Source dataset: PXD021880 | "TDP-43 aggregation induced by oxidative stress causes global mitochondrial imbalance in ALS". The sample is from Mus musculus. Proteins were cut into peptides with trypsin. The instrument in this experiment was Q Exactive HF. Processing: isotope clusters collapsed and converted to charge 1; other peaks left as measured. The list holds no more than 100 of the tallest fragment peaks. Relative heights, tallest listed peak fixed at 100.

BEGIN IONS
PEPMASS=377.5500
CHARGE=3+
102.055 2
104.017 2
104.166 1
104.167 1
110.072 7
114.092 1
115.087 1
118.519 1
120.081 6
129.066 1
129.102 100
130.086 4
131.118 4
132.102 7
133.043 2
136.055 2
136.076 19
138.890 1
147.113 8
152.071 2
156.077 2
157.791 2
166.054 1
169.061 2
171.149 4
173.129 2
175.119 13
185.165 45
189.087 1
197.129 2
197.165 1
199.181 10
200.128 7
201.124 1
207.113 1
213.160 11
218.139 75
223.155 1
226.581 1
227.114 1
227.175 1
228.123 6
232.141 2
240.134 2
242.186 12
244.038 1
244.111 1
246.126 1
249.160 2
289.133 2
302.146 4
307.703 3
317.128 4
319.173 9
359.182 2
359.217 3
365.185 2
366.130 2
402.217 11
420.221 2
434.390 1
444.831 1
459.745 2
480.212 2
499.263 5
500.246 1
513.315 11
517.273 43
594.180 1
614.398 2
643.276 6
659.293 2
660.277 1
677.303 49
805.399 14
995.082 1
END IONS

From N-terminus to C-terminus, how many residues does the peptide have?
It contains 10 residues.

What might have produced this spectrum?
VIIKC(cam)PTSGR, probability 0.99

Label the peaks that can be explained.
175.119  y1
232.141  y2
319.173  y3
420.221  y4
517.273  y5
677.303  y6
805.399  y7
459.745  y8^2
213.160  b2
302.146  y3-17
499.263  y5-18
500.246  y5-17
659.293  y6-18
660.277  y6-17
185.165  a2
402.217  internal IKC(cam)
133.043  imm. C(cam)

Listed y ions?
y1, y2, y3, y4, y5, y6, y7 and y8.